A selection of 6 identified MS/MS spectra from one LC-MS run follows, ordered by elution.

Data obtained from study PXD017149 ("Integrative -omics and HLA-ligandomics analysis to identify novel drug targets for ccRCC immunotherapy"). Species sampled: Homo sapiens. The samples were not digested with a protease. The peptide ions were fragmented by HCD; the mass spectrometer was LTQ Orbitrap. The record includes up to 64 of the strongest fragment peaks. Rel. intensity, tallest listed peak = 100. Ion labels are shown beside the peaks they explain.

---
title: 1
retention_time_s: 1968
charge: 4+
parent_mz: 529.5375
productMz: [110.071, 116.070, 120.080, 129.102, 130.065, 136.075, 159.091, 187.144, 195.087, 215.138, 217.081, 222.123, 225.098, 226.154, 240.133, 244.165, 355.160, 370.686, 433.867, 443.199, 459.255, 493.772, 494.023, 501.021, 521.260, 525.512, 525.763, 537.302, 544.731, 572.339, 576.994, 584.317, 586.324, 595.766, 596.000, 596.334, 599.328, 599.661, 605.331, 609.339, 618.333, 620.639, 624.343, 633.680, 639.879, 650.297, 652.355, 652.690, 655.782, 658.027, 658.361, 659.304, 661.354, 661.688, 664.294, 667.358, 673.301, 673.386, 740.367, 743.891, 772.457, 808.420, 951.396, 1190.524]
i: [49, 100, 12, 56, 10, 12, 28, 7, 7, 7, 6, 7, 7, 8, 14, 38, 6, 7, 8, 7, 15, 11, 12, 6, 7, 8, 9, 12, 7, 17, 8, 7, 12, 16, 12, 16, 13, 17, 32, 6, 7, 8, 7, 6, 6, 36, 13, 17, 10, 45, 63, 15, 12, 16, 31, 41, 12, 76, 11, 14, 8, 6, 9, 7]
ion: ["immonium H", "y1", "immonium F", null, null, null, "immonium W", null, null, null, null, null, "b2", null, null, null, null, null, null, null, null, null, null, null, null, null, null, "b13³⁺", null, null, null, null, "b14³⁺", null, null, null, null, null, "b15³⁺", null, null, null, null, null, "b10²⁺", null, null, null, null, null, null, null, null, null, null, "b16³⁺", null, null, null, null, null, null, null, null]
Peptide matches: {"SHSRWLRKVKHGHFGWP": "90%"}
Cleavages seen: 6 of 16; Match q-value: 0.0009; Order not shown by the fragments: S1-H2, S3-K10, H11-H13
Probable second peptide in the scan: EKDEYACRVNHVTLSQPK, 4+, precursor 530.02. Ions: 244.17 = y2; 459.26 = y4; 572.34 = y5; 673.39 = y6; 772.46 = y7

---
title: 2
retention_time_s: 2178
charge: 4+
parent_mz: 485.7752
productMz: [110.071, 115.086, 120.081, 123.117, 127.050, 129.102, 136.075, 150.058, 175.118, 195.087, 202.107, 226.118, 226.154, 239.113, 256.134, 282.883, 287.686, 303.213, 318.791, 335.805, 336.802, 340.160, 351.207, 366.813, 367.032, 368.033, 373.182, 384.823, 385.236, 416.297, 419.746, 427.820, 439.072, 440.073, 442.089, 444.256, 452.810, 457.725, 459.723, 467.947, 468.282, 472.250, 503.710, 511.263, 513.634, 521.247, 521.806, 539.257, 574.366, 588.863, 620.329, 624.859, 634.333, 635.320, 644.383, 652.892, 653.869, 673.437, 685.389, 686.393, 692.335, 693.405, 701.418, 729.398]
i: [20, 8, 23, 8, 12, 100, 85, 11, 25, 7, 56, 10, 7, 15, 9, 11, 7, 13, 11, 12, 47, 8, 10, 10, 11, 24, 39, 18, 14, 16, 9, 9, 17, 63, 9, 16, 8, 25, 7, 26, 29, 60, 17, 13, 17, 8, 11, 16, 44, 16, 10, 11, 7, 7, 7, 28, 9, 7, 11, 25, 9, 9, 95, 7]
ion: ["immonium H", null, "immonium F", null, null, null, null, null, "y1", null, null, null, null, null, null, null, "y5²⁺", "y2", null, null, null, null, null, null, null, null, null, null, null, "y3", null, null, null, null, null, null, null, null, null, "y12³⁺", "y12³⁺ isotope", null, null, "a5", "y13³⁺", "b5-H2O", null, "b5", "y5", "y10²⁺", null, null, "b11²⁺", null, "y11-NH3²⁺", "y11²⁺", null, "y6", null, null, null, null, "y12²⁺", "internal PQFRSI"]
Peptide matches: {"GDKTHPQFRSIVSALKR": "99%"}
Cleavages seen: 9 of 16; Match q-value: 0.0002; Order not shown by the fragments: G1-T4, F8-I11, S13-A14

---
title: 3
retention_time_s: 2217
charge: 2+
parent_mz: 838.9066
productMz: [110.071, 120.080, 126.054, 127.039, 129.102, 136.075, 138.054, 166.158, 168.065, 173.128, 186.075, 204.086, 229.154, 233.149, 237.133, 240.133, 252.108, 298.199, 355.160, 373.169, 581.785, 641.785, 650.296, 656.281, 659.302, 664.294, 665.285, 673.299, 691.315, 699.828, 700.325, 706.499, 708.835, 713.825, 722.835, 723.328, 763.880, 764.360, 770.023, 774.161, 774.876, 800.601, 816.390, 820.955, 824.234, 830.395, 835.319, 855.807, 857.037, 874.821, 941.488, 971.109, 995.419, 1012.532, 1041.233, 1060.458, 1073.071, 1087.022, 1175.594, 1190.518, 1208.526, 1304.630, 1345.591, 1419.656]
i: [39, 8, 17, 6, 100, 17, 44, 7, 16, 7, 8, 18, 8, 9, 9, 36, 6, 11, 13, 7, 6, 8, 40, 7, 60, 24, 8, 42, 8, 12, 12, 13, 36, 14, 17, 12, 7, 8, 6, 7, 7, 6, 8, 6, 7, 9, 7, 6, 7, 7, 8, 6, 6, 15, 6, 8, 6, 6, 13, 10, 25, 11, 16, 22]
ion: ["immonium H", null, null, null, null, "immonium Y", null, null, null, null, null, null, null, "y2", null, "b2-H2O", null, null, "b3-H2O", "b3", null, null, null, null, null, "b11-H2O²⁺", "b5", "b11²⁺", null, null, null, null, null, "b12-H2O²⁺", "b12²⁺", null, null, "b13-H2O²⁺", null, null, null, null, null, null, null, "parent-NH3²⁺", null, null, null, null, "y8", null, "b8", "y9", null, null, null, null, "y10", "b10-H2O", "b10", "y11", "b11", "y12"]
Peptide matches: {"EKDEYACRVNHVTL": "99%"}
Cleavages seen: 9 of 13; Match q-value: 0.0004; Order not shown by the fragments: E1-K2, C7-R8, V9-N10, T13-L14

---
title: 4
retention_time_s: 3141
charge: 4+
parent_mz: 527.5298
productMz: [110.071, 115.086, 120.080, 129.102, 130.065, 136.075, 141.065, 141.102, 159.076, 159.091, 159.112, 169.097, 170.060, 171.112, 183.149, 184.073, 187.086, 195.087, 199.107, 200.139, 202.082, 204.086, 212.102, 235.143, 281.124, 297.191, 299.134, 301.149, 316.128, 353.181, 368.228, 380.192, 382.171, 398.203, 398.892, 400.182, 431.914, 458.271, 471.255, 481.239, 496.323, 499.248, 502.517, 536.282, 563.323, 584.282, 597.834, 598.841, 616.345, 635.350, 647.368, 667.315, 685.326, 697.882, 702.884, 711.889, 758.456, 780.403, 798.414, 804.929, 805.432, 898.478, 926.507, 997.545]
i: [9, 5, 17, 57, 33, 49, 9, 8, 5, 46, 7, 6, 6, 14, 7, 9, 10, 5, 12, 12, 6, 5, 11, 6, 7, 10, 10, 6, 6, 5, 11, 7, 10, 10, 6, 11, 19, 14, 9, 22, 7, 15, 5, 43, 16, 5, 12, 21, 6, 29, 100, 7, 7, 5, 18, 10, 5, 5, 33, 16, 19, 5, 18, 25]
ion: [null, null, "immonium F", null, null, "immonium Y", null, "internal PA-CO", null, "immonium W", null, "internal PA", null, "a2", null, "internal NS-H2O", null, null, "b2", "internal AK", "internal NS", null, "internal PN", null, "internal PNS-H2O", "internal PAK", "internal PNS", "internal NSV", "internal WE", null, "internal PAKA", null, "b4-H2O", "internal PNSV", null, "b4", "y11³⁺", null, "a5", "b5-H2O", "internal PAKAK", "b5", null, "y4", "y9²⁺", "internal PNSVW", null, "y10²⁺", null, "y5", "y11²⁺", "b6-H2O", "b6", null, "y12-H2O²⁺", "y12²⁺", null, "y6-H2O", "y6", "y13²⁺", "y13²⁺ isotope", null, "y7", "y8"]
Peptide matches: {"TPNSVWEPAKAKYVFRDV": "99%"}
Cleavages seen: 12 of 17; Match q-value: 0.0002; Order not shown by the fragments: T1-P2, N3-S4, F15-V18

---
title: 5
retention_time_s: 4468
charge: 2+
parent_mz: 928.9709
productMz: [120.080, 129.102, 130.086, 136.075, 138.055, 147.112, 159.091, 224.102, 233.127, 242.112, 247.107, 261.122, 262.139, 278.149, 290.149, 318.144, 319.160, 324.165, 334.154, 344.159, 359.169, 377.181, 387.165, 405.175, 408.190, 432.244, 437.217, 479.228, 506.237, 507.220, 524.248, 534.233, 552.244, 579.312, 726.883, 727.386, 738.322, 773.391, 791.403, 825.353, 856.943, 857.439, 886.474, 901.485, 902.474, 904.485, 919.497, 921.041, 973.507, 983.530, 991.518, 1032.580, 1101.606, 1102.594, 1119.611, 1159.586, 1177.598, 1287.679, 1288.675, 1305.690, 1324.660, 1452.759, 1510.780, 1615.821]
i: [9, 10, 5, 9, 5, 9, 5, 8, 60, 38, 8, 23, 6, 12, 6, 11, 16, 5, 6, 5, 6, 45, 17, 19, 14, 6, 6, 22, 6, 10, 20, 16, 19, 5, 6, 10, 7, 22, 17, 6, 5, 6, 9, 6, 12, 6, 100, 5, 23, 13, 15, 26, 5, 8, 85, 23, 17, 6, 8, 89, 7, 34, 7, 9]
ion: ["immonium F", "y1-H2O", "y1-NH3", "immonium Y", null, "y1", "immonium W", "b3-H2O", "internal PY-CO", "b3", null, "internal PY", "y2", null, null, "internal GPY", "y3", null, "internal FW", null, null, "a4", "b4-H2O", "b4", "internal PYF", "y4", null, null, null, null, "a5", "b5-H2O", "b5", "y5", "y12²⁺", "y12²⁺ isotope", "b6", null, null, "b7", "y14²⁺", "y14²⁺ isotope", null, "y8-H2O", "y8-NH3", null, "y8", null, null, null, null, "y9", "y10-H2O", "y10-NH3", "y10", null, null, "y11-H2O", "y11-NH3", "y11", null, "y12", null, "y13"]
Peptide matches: {"SGPYFWSLPSRFLGDK": "99%"}
Cleavages seen: 12 of 15; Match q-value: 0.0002; Order not shown by the fragments: S1-G2, P9-R11

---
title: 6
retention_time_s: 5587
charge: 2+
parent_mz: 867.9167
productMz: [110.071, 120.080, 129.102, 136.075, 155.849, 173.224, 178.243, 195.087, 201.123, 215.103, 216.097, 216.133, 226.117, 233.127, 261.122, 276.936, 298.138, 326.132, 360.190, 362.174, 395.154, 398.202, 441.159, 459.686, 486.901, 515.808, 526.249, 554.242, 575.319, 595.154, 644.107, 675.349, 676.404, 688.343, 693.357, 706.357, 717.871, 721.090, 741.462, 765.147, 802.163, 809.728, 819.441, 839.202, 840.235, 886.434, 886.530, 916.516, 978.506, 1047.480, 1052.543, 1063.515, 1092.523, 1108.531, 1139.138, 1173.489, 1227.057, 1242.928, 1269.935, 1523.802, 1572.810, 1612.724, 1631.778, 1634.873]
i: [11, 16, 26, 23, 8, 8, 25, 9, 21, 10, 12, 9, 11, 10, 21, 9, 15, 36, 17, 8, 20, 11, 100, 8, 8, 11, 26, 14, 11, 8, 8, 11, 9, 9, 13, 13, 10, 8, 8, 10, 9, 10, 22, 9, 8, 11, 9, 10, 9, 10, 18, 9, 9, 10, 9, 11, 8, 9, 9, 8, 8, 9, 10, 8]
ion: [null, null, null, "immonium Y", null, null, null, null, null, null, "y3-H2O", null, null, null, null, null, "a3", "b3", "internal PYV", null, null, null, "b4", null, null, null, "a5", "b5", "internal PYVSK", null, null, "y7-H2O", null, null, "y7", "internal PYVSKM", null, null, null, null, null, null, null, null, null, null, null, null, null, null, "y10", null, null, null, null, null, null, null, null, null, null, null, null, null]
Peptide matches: {"[Gln->pyro-Glu]-QDVDIEPYVSKMLGTG": "90%"}
Cleavages seen: 5 of 15; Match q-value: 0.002; Order not shown by the fragments: Q1-V3, P7-V9, S10-G16